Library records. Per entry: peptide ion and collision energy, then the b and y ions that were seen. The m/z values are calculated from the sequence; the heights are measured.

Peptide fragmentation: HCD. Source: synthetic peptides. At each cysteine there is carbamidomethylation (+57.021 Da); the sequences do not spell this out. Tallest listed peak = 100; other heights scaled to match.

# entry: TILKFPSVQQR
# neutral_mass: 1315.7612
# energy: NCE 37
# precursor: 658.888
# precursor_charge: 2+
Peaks
> m=1102.6367 h=15 <y(9)>
> m=989.5527 h=22 <y(8)>
> m=861.4577 h=58 <y(7)>
> m=714.3893 h=100 <y(6)>
> m=617.3365 h=7 <y(5)>
> m=603.3865 h=8 <b(5)>
> m=530.3045 h=3 <y(4)>
> m=495.2800 h=2 <y(8)++>
> m=431.2361 h=5 <y(3)>
> m=357.6983 h=6 <y(6)++>
> m=328.2231 h=4 <b(3)>
> m=303.1775 h=2 <y(2)>
> m=215.1390 h=39 <b(2)>
> m=175.1190 h=8 <y(1)>

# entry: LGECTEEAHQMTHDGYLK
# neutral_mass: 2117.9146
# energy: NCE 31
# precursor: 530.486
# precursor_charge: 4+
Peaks
> m=1092.5143 h=10 <y(9)>
> m=964.4557 h=10 <y(8)>
> m=910.3906 h=82 <y(15)++>
> m=833.4152 h=14 <y(7)>
> m=830.3752 h=100 <y(14)++>
> m=779.8514 h=49 <y(13)++>
> m=732.3675 h=13 <y(6)>
> m=715.3301 h=39 <y(12)++>
> m=650.8088 h=28 <y(11)++>
> m=615.2902 h=29 <y(10)++>
> m=607.2628 h=77 <y(15)+++>
> m=595.3086 h=18 <y(5)>
> m=553.9193 h=33 <y(14)+++>
> m=480.2816 h=21 <y(4)>
> m=434.2083 h=7 <y(11)+++>
> m=366.6874 h=7 <y(6)++>
> m=300.1554 h=11 <b(3)>
> m=260.1969 h=11 <y(2)>
> m=171.1128 h=40 <b(2)>
> m=147.1128 h=44 <y(1)>

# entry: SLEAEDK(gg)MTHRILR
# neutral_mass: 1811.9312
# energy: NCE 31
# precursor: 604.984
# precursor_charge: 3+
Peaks
> m=863.4568 h=2 <y(13)++>
> m=806.9149 h=100 <y(12)++>
> m=742.3936 h=71 <y(11)++>
> m=706.8750 h=24 <y(10)++>
> m=642.3537 h=16 <y(9)++>
> m=584.8402 h=17 <y(8)++>
> m=463.7713 h=2 <y(7)++>
> m=401.2871 h=1 <y(3)>
> m=401.2031 h=2 <b(4)>
> m=398.2510 h=2 <y(6)++>
> m=347.7272 h=1 <y(5)++>
> m=330.1660 h=6 <b(3)>
> m=279.1977 h=1 <y(4)++>
> m=201.1234 h=26 <b(2)>
> m=175.1190 h=7 <y(1)>

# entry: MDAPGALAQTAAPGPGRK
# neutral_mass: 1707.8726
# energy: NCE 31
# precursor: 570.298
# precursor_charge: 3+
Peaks
> m=1294.7227 h=2 <y(14)>
> m=1166.6641 h=3 <y(12)>
> m=1053.5800 h=10 <y(11)>
> m=982.5428 h=11 <y(10)>
> m=854.4843 h=14 <y(9)>
> m=789.4233 h=22 <y(17)++>
> m=753.4366 h=13 <y(8)>
> m=731.9099 h=27 <y(16)++>
> m=696.3913 h=100 <y(15)++>
> m=682.3995 h=22 <y(7)>
> m=647.8649 h=16 <y(14)++>
> m=619.3542 h=5 <y(13)++>
> m=611.3624 h=68 <y(6)>
> m=583.8356 h=7 <y(12)++>
> m=543.2231 h=1 <b(6)>
> m=527.2936 h=5 <y(11)++>
> m=514.3096 h=6 <y(5)>
> m=491.7751 h=2 <y(10)++>
> m=457.2881 h=5 <y(4)>
> m=427.7458 h=2 <y(9)++>
> m=341.7034 h=5 <y(7)++>
> m=318.1118 h=24 <b(3)>
> m=306.1848 h=23 <y(6)++>
> m=247.0747 h=59 <b(2)>
> m=147.1128 h=7 <y(1)>